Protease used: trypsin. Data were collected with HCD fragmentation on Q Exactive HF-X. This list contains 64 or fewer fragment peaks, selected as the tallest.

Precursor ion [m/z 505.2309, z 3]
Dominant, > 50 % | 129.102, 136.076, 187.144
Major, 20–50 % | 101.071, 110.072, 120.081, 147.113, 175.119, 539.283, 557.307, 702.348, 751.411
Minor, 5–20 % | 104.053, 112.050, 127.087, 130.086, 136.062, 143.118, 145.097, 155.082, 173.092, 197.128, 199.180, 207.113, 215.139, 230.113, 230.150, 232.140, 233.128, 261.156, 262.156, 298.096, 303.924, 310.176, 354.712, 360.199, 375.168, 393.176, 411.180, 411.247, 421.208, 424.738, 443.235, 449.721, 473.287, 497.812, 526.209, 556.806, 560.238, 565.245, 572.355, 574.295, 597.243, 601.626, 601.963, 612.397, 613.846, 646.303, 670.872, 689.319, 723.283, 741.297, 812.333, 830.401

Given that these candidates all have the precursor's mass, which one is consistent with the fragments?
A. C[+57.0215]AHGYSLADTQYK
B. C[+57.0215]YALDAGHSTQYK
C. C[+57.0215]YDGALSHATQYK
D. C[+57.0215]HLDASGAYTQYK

Best fit: D
b and y ions that find a matching peak: 3 for A, 3 for B, 3 for C and 11 for D.

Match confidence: confident
Peak identities: 147.11: y1, 310.18: y2, 539.28: y4, 702.35: y5, 830.40: y7, 298.10: b2, 411.18: b3, 526.21: b4, 597.24: b5, 741.30: b7, 812.33: b8, 129.10: y1-H2O, 130.09: y1-NH3, 421.21: y3-NH3, 393.18: b3-H2O, 723.28: b7-H2O, 101.07: Imm-Q, 110.07: Imm-H, 136.08: Imm-Y